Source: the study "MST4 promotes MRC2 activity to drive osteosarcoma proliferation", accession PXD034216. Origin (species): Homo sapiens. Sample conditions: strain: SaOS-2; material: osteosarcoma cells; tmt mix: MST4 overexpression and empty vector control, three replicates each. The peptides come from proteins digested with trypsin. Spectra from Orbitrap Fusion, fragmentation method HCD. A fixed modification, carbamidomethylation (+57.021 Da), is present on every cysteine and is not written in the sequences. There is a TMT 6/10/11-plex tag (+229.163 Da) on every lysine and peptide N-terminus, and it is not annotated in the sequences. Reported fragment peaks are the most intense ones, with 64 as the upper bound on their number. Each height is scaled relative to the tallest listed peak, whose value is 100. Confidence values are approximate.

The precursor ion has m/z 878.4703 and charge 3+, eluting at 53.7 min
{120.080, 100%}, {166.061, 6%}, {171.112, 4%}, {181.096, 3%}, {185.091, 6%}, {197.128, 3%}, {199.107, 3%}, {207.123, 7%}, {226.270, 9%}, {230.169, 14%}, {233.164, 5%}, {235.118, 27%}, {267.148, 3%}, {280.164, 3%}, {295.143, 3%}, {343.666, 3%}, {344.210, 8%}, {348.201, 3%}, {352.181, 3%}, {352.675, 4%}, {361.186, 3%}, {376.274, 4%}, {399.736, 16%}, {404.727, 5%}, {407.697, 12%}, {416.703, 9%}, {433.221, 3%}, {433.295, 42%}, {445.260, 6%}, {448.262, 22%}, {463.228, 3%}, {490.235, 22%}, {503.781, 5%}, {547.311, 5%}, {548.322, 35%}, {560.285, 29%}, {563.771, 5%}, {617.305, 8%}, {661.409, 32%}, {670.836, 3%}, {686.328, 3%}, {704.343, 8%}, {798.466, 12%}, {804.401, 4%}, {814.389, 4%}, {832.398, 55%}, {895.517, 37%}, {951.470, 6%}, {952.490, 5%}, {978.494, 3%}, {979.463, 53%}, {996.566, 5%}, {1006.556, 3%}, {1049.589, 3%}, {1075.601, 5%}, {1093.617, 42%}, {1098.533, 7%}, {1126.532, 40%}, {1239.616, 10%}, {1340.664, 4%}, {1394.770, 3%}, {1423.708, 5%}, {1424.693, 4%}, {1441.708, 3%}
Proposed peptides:
#1 NTN[Deamidated]GSQFFITTVPTPHLDGK	0.99
Molecular formula: C113[13C]8H187N27[15N]2O36 | Calculated monoisotopic mass: 2632.3903 Da | Precursor mass error: -0.5 ppm | Bond coverage: 19 of 19 | Protein match: Peptidyl-prolyl cis-trans isomerase D (PPID, Q08752) | Location: 126-145 | Order taken from the database: none
What each peak is:
120.080	immonium F
171.112	int PT-CO
181.096	int PT-H2O
197.128	int VP
199.107	int PT
207.123	int PH-CO
230.169	intact tag
235.118	int PH
267.148	int FF-CO
295.143	int FF
344.210	b1
348.201	int PHL
376.274	y1
399.736	y5++
433.221	int PTPH
433.295	y2
445.260	b2
448.262	y6++
463.228	int PHLD
547.311	y8++
548.322	y3
560.285	b3
617.305	b4
661.409	y4
686.328	b5-H2O
704.343	b5
798.466	y5
804.401	a6
814.389	b6-H2O
832.398	b6
895.517	y6
951.470	a7
978.494	b16-NH3++
979.463	b7
996.566	y7
1075.601	y8-H2O
1093.617	y8
1098.533	a8
1126.532	b8
1239.616	b9
1340.664	b10
1394.770	y11
1423.708	b11-H2O
1424.693	b11-NH3
1441.708	b11